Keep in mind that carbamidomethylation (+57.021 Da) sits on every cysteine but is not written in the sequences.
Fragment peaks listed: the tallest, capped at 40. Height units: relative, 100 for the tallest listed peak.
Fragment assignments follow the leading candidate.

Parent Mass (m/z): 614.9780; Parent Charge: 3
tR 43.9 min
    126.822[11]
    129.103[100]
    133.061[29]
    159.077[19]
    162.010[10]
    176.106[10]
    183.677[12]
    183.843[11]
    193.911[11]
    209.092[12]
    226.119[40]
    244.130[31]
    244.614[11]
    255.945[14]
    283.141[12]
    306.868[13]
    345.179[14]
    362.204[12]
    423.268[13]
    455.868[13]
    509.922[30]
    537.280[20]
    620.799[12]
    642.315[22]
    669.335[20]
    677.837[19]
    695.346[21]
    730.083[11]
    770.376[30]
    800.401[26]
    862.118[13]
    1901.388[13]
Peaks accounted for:
133.061  y1
669.335  y7
770.376  y8
800.401  y16(2+)
244.130  b2
345.179  b3
537.280  b10(2+)
695.346  b14(2+)
226.119  b2-H2O
ID: DKTSEAKEALTGTGHAIN
Probability: 90%
PTMs: none
Explained intensity: 36%
Cleavages seen: 6 of 17
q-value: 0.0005
Protein: Ankyrin-1-like isoform X1 (LOC113497879, A0A7E5VYS0)
Position in protein: 2041-2058
Organism: Trichoplusia ni
Precursor neutral mass: 1841.912 Da
Order not fixed by the main ion series: D1-K2, S4-L10, G12-G14, H15-I17

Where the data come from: Material from Trichoplusia ni was analysed. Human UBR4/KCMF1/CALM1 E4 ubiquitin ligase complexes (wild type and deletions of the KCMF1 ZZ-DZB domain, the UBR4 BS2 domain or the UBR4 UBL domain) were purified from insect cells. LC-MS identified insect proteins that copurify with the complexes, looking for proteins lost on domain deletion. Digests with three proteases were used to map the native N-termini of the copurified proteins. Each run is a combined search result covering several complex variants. Recorded for this sample: strain: High Five cells; material: purified recombinant human UBR4/KCMF1/CALM1 complex with copurified insect proteins; extract: HisTrap affinity and size-exclusion purification. Proteolytic enzyme: Asp-N. How were the spectra acquired? On Orbitrap Exploris 480, using HCD.